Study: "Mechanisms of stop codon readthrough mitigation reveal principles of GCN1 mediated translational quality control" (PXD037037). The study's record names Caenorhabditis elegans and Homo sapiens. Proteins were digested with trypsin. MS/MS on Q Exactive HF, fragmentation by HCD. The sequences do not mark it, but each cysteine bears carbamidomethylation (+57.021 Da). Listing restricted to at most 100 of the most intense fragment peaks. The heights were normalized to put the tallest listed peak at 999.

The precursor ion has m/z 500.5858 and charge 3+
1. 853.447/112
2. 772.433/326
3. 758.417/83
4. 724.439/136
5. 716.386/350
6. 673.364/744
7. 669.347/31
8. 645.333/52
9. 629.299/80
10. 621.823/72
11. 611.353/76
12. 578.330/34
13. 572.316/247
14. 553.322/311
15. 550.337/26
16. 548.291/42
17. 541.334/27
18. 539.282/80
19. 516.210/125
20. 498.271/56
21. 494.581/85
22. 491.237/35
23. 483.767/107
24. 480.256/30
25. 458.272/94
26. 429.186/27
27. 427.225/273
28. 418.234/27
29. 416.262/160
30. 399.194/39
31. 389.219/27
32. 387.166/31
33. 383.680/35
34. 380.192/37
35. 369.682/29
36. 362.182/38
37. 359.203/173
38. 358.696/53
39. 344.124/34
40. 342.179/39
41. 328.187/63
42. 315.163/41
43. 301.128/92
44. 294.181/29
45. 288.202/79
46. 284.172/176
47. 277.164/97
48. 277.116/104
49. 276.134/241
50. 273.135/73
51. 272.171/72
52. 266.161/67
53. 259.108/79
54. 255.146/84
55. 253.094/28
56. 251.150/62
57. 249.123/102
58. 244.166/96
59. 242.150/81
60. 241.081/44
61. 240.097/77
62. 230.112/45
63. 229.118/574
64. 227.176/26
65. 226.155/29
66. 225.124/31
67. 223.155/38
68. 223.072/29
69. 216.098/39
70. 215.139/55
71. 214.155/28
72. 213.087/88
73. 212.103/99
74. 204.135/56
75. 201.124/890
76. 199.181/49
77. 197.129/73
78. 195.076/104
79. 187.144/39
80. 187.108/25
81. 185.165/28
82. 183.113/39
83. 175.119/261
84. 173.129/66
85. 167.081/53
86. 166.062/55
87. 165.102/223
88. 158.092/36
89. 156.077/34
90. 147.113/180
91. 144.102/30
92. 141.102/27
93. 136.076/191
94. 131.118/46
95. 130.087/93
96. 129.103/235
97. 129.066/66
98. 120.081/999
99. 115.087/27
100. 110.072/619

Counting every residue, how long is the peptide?
11 residues long.

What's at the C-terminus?
It is arginine (R).

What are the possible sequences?
QEFEIHYHQIR [almost certain, 99%]

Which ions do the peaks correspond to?
m/z 110.072: imm H
m/z 120.081: imm F
m/z 136.076: imm Y
m/z 158.092: y1-NH3+
m/z 175.119: y1+
m/z 230.112: a2+
m/z 240.097: b2-H2O+
m/z 241.081: b2-NH3+
m/z 277.164: y4++
m/z 288.202: y2+
m/z 358.696: y5++
m/z 362.182: internal-EIH-H2O
m/z 380.192: internal-EIH
m/z 383.680: b6-H2O++
m/z 387.166: b3-H2O+
m/z 416.262: y3+
m/z 427.225: y6++
m/z 429.186: internal-YHQ
m/z 483.767: y7++
m/z 494.581: p-H2O+++
m/z 516.210: b4-H2O+
m/z 539.282: y8-H2O++
m/z 548.291: y8++
m/z 553.322: y4+
m/z 621.823: y9++
m/z 629.299: b5-H2O+
m/z 716.386: y5+
m/z 853.447: y6+
Likely co-fragmented peptide: FQIIVDHK/2 at m/z 500.29, with y1+ 147.113, b2+ 276.134, y2+ 284.172, b3+ 389.219, y4+ 498.271, y5+ 611.353, y6+ 724.439